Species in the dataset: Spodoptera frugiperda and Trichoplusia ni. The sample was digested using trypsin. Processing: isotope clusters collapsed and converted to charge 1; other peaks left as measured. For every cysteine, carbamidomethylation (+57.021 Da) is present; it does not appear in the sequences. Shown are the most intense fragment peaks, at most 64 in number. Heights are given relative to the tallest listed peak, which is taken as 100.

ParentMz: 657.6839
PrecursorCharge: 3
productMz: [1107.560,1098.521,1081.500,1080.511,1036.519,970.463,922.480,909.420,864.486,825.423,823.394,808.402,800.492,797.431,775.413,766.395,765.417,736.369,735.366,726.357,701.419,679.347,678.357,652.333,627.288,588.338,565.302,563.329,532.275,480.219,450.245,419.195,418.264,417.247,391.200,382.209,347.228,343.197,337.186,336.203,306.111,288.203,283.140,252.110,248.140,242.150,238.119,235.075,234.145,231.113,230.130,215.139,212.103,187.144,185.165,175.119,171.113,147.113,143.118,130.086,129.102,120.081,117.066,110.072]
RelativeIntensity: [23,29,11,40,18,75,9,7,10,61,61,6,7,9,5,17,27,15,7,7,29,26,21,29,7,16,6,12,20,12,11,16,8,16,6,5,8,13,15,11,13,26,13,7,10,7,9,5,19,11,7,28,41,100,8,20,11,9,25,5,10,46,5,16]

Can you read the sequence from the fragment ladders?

Given a precursor m/z of 657.6839 and a charge of 3+, the neutral mass equals 1970.030 Da.

Series: y; read from: C-terminus; start: water plus a proton (19.018):
y1 147.113: +128.095 = K
y2 234.145: +87.032 = S
y3 347.228: +113.083 = L/I
y4 418.264: +71.036 = A
y5 565.302: +147.038 = M(+15.99)
y6 652.333: +87.031 = S
y7 765.417: +113.084 = L/I
y8 864.486: +99.069 = V
Intact peptide (MH+) less the final y ion: 1106.55 = an open gap

From the N-terminus, the b series, with one proton (1.007) as its origin:
b ion 336.203: +335.196 = an open gap
b ion 450.245: +114.042 = N
b ion 563.329: +113.084 = L/I
b ion 678.357: +115.028 = D
b ion 825.423: +147.066 = F
b ion 922.480: +97.057 = P
b ion 1036.519: +114.039 = N
b ion 1107.560: +71.041 = A

Reading, N- to C-terminus: <335.196>NLDFPNAVLSM[Oxidation]ALSK (unresolved stretches are given as masses). Leu and Ile weigh the same, so both are written L.

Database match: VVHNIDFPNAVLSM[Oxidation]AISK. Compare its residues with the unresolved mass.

- VVH: calculated 335.196, observed 335.196
The peptide's calculated mass is 1970.030 Da.

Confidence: 0.99
Peak identities:
825.423 → b7
120.081 → Imm-F
701.419 → y7-64
652.333 → y6
765.417 → y7
1107.560 → b10
678.357 → b6
234.145 → y2
1036.519 → b9
419.195 → int(LSM[Oxidation]A)
110.072 → Imm-H
588.338 → y6-64
283.140 → int(PNA)
306.111 → int(SM[Oxidation]A)
563.329 → b5
480.219 → int(HNID)
450.245 → b4
336.203 → b3
129.102 → y1-18
864.486 → y8
797.431 → a7
922.480 → b8
147.113 → y1
347.228 → y3
418.264 → y4
800.492 → y8-64
565.302 → y5
808.402 → b7-17
130.086 → y1-17
382.209 → int(PNAV)